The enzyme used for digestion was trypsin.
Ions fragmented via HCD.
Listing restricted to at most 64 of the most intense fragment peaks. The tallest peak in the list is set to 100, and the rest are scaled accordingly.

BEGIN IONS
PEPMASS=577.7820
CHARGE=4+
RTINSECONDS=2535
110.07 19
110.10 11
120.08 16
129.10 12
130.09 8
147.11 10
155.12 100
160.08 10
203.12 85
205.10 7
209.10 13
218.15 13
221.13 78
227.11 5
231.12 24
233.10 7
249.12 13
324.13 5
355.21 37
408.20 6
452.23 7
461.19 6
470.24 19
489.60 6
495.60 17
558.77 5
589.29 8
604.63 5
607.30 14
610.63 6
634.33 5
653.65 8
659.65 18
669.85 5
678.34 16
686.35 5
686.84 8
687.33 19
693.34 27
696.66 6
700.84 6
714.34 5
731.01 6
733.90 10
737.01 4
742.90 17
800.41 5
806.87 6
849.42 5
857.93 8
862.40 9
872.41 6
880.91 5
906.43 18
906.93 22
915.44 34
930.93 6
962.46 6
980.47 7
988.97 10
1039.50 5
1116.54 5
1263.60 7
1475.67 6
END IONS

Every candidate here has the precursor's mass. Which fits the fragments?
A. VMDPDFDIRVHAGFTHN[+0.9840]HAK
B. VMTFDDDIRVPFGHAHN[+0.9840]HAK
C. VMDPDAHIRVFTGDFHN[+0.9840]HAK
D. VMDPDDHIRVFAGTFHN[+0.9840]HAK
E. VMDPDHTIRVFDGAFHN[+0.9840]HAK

The answer is VMTFDDDIRVPFGHAHN[+0.9840]HAK, option B. Matching the b and y ions to the spectrum gives 9 for A, 23 for B, 9 for C, 9 for D and 9 for E.

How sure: 99%
Peak annotations: y1 147.11, y2 218.15, y3 355.21, y4 470.24, y5 607.30, y6 678.34, y7++ 408.20, y8 872.41, y10 1116.54, y10++ 558.77, y12++ 686.35, y13++ 742.90, y13+++ 495.60, y14++ 800.41, y15++ 857.93, y16++ 915.44, y16+++ 610.63, y17++ 988.97, y17+++ 659.65, y18++ 1039.50, y18+++ 693.34, y19+++ 737.01, b2 231.12, y1-H2O 129.10, y1-NH3 130.09, y4-H2O 452.23, y15-NH3++ 849.42, y16-H2O++ 906.43, y16-NH3++ 906.93, y17-NH3++ 980.47, a2 203.12, int(MT-CO) 205.10, int(HA) 209.10, int(TF-CO) 221.13, int(MT) 233.10, int(TF) 249.12, int(AHN[+0.9840]) 324.13, int(HAHN[+0.9840]) 461.19, imm H 110.07, imm F 120.08